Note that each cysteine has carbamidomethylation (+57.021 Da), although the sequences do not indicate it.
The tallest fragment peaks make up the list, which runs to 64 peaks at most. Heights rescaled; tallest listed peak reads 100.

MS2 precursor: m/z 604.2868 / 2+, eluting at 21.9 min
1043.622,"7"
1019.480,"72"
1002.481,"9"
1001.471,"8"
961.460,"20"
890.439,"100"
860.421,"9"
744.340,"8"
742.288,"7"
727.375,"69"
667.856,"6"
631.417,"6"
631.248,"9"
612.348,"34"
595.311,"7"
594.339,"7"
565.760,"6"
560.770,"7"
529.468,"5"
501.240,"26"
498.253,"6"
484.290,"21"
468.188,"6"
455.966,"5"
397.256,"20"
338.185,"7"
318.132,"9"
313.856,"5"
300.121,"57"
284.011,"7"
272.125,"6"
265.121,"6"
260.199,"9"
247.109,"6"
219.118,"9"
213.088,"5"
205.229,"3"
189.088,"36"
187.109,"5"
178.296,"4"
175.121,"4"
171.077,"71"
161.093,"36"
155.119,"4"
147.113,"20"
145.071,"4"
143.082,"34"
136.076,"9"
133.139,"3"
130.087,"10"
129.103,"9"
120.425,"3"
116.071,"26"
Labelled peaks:
- 147.113: y1
- 260.199: y2
- 397.256: y3
- 484.290: y4
- 612.348: y5
- 727.375: y6
- 890.439: y7
- 1019.480: y8
- 560.770: y9 2+
- 189.088: b2
- 318.132: b3
- 129.103: y1-H2O
- 130.087: y1-NH3
- 594.339: y5-H2O
- 1001.471: y8-H2O
- 501.240: y8-H2O 2+
- 171.077: b2-H2O
- 300.121: b3-H2O
- 161.093: a2
- 338.185: internal SHI
- 468.188: internal N(deam)QSH
- 136.076: imm. Y
- 1002.481: y8-H2O M+1
Leading candidate: STEYN(deam)QSHIK (99%)
Modified residues: deamidation on N5 | Calculated monoisotopic mass: 1206.5517 Da | Precursor error: +6.1 ppm | Protein: Polypeptide N-acetylgalactosaminyltransferase 5 (GALNT5, Q7Z7M9)

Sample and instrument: Sample: Homo sapiens. Fragment ions were generated by HCD.